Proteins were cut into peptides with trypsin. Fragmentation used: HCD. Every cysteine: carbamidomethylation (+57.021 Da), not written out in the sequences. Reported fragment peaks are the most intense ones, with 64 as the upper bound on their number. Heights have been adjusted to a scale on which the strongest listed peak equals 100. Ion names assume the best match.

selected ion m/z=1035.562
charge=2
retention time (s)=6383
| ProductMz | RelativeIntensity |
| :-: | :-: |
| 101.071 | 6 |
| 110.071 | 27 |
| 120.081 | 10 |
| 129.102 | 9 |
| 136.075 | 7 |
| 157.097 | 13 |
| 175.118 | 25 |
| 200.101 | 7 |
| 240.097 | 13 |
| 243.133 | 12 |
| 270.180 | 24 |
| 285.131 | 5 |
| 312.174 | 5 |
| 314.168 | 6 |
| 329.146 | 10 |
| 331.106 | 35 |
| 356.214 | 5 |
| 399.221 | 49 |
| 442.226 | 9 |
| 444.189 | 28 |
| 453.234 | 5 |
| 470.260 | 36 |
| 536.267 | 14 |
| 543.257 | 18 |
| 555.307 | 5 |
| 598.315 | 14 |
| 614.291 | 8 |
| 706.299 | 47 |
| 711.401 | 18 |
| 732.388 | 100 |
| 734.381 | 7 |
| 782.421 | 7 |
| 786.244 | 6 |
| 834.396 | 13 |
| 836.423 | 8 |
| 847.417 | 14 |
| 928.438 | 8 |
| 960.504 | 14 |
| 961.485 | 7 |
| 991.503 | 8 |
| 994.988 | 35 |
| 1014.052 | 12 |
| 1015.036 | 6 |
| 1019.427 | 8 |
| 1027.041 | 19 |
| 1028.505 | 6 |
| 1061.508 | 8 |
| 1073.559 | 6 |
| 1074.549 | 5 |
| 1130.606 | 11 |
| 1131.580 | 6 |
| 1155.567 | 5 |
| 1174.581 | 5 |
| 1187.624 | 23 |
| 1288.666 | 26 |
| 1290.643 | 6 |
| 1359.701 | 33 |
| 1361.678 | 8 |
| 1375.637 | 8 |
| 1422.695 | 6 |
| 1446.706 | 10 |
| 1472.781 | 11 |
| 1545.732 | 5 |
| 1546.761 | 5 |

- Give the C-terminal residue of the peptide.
  Residue: arginine (R).

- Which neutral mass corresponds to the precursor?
  2069.109 Da, calculated as (m/z − 1.00728) × 2.

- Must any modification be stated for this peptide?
  Yes, it carries carbamylation on the N-terminus.

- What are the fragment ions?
  732.388 y6, 399.221 b3, 470.260 b4, 1359.701 y13, 110.071 immonium H, 1288.666 y12, 175.118 y1, 270.180 b2, 1187.624 y11, 1027.041 prec-NH3++, 711.401 b6, 598.315 b5, 960.504 y8, 536.267 y4, 847.417 y7, 157.097 b1, 243.133 int(LE), 1472.781 y14, 1130.606 y10, 329.146 int(EAQ), 442.226 int(LEAQ), 129.102 a1, 200.101 int(AQ), 314.168 int(LEA), 101.071 immonium Q, 312.174 y2

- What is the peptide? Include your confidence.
  * [+43.0058]-LLEAQIATGGIIDPVHSHR	0.99

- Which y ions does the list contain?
  y1, y2, y4, y6, y7, y8, y10, y11, y12, y13 and y14.

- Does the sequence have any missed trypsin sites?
  No site was missed.

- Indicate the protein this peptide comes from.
  Plectin (PLEC, Q15149), residues 3601 to 3619; it is shared, with other genes numbering 1.